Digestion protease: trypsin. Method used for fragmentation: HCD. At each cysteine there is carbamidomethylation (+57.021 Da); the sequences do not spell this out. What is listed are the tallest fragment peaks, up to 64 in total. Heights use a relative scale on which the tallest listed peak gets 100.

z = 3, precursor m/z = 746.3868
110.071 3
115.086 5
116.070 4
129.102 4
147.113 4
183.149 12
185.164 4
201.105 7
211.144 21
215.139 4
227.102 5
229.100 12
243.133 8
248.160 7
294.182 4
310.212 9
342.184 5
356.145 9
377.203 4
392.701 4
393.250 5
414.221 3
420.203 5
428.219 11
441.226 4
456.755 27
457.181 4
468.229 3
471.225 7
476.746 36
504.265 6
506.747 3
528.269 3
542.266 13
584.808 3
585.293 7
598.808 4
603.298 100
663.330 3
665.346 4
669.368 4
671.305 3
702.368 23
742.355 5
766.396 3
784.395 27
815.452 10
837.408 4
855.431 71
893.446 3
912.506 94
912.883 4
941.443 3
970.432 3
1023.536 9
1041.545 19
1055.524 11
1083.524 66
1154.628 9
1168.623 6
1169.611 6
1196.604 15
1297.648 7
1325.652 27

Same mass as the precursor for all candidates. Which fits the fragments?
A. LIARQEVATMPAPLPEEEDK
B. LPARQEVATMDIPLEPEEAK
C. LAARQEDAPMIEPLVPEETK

C - LAARQEDAPMIEPLVPEETK. Counting the matched b and y ions gives 1 for A, 2 for B and 22 for C.

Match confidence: confident
Peak annotations: 116.070 y(2)-17^2, 129.102 y(1)-18, 147.113 y(1), 183.149 int. PL-28, 201.105 int. PM-28, 211.144 int. PL, 215.139 int. IE-28, 227.102 int. EP, 229.100 int. PM, 243.133 int. IE, 248.160 y(2), 310.212 int. PLV, 342.184 int. PMI, 356.145 int. PEE, 377.203 y(3), 392.701 b(7)^2, 428.219 b(8)^2, 456.755 y(8)^2, 468.229 b(9)-17^2, 471.225 int. PMIE, 476.746 b(9)^2, 542.266 b(10)^2, 585.293 y(5)-18, 598.808 b(11)^2, 603.298 y(5), 663.330 b(12)^2, 665.346 int. PLVPEE, 669.368 b(6), 702.368 y(6), 784.395 b(7), 815.452 y(7), 855.431 b(8), 912.506 y(8), 1023.536 y(9)-18, 1041.545 y(9), 1055.524 a(10), 1083.524 b(10), 1154.628 y(10), 1196.604 b(11), 1297.648 a(12), 1325.652 b(12)